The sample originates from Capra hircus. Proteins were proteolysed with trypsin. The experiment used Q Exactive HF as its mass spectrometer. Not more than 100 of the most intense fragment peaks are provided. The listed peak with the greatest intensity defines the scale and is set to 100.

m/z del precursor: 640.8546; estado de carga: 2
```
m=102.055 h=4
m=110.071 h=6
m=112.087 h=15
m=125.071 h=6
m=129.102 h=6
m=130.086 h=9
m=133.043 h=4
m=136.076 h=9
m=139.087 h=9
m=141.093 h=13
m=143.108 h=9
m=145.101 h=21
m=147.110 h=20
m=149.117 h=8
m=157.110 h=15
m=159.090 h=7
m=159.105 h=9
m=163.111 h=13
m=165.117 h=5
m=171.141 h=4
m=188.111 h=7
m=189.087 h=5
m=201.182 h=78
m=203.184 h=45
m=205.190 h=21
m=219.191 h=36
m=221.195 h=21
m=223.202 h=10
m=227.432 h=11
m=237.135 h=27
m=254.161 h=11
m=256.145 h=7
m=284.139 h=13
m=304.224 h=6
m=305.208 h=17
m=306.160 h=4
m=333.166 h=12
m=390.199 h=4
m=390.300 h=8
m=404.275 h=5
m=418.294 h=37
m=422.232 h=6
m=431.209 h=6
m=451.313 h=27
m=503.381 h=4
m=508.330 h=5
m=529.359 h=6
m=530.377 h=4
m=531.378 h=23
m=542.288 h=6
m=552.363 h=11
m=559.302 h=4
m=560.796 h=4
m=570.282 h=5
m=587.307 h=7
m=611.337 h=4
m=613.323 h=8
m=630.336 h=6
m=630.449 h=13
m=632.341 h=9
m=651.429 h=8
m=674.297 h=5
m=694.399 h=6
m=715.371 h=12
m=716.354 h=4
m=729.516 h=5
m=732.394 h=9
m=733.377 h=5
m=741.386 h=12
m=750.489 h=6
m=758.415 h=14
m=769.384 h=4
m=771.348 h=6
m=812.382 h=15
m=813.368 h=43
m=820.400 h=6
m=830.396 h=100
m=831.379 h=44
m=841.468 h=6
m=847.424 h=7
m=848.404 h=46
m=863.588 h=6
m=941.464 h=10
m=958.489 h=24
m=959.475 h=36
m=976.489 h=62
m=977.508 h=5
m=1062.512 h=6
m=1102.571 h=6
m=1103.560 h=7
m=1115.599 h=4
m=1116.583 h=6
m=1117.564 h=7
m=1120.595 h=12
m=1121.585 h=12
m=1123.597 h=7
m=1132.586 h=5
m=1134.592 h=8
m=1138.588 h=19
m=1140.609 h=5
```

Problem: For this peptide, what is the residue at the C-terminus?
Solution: That is lysine (K).

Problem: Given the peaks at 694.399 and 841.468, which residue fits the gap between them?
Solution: Between the peaks lies a gap of 147.069, matching phenylalanine (F), for which the residue mass is 147.068.

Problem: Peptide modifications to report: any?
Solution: Yes: an iTRAQ 8-plex tag on K8.

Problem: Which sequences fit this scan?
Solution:
* RPWFAGDK(+304.21) (confidence 0.95)

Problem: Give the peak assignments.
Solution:
112.087,Imm-R-NH3
159.090,Imm-W
237.135,b2-NH3
254.161,b2
422.232,b3-H2O
431.209,internal-PWF
451.313,y1
570.282,b4-NH3
587.307,b4
632.341,parent-NH3²⁺
694.399,y4
715.371,b6
812.382,b7-H2O
813.368,b7-NH3
830.396,b7
841.468,y5

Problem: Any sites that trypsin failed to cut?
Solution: The peptide contains none.

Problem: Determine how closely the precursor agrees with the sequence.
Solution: We calculate m/z 640.8563, so the error is -2.6 ppm.